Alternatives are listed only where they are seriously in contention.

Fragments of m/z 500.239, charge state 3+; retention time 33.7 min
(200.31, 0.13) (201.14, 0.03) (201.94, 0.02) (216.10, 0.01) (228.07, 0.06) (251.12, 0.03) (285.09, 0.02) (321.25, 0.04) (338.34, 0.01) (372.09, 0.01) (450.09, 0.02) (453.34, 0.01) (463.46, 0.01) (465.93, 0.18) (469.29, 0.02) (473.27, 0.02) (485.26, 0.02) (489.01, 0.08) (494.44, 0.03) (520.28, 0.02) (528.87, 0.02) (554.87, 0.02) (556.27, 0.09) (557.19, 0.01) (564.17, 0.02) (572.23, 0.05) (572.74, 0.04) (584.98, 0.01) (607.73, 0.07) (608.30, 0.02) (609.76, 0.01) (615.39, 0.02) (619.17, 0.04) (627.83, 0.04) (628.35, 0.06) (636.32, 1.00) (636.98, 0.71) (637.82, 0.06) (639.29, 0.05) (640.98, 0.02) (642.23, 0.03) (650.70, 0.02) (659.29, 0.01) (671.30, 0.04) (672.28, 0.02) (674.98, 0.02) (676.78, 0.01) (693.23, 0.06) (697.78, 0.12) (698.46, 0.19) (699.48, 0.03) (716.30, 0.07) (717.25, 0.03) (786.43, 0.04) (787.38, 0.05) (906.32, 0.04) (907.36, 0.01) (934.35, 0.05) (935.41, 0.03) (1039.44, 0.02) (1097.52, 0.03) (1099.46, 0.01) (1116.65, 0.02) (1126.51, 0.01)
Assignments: 200.31 -> a2, 228.07 -> b2, 485.26 -> y3, 494.44 -> p-H2O³⁺, 528.87 -> y8²⁺, 556.27 -> y4, 607.73 -> y10²⁺, 636.32 -> y11²⁺, 671.30 -> y5, 672.28 -> y5 13C, 786.43 -> y6
Best hit: NIGASNRDDAFYR
Certainty: 0.99
Cleavages seen: 7 of 12; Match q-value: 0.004; Observed mass: 1497.695 Da; Peptide ends: one end was not made by the enzyme; Order taken from the database: N1-I2, A4-S5, N6-R7, F11-R13

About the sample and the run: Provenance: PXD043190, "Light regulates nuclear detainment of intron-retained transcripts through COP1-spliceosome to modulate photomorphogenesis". The sample was obtained from Arabidopsis thaliana. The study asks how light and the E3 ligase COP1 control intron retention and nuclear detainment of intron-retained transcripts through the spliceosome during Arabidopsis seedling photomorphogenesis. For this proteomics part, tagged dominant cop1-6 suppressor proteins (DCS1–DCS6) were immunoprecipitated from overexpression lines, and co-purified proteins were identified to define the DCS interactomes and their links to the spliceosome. The sample: genotype: DCS5 overexpression (YFP tag); treatment: immunoprecipitation bait DCS5 (YFP tag). The proteins had been digested by trypsin. The instrument in this experiment was Orbitrap Fusion; ions were fragmented by HCD. The fragment scans are low resolution (about ±0.5 m/z).